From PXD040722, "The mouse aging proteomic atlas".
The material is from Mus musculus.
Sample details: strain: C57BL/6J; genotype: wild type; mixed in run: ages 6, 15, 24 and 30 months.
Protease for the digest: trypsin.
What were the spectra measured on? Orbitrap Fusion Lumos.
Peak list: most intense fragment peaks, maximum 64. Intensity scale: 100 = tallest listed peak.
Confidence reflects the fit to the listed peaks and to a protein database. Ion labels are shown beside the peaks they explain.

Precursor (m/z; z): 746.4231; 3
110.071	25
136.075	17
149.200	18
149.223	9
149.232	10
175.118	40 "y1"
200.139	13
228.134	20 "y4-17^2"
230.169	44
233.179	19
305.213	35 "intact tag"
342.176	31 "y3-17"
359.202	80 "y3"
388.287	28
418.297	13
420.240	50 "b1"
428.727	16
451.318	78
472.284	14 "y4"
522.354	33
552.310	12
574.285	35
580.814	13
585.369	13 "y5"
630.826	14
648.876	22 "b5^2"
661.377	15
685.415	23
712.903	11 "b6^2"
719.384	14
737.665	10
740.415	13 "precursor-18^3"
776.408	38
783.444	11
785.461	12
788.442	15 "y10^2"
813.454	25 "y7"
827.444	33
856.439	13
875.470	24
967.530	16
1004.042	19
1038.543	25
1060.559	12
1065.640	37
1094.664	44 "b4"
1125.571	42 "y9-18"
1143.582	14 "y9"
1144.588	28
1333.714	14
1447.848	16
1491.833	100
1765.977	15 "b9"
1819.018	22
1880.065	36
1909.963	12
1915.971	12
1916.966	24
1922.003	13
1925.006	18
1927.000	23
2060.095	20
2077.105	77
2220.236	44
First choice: [+304.2071]-DLEK[+304.2071]W[+15.9949]QNNLLPSR, fairly high, 90%
Mods: a TMTpro tag on the N-terminus, a TMTpro tag on K4 and oxidation on W5; Molecular formula: C87[13C]14H163N23[15N]4O29; Theoretical neutral mass: 2236.2461 Da; From protein: Small ribosomal subunit protein uS8 (Rps15a, P62245); Taxon: Mus musculus